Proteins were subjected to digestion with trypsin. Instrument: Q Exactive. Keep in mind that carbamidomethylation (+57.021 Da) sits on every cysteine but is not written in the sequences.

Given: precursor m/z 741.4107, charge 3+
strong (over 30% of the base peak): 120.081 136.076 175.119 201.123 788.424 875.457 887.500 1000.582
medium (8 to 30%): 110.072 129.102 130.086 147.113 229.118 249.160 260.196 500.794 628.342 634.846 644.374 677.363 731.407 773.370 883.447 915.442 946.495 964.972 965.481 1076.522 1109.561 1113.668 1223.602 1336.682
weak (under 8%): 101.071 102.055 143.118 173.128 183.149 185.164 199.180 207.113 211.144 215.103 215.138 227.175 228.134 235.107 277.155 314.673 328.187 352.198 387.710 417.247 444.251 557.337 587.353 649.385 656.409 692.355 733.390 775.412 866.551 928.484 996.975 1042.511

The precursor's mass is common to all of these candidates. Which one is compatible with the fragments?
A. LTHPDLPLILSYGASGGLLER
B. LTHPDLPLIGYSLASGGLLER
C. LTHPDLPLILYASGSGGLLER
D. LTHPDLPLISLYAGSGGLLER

C. Per candidate, the matched b and y ions number 16 for A, 13 for B, 19 for C and 14 for D.

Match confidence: 0.99
Peak identities: immonium E = 102.055 | immonium H = 110.072 | immonium Y = 136.076 | y1 = 175.119 | int LP-CO = 183.149 | int LI-CO = 199.180 | int DL-CO = 201.123 | int YA-CO = 207.113 | int LP = 211.144 | b2 = 215.138 | int LI = 227.175 | int GGL = 228.134 | int DL = 229.118 | int YA = 235.107 | int LY-CO = 249.160 | int LY = 277.155 | b3 = 352.198 | b7 2+ = 387.710 | y3 = 417.247 | b8 2+ = 444.251 | b9 2+ = 500.794 | b10 2+ = 557.337 | y5 = 587.353 | y6 = 644.374 | b6 = 677.363 | y7 = 731.407 | y8 = 788.424 | y9 = 875.457 | b8 = 887.500 | y10-H2O = 928.484 | y10 = 946.495 | b9 = 1000.582 | y11 = 1109.561 | b10 = 1113.668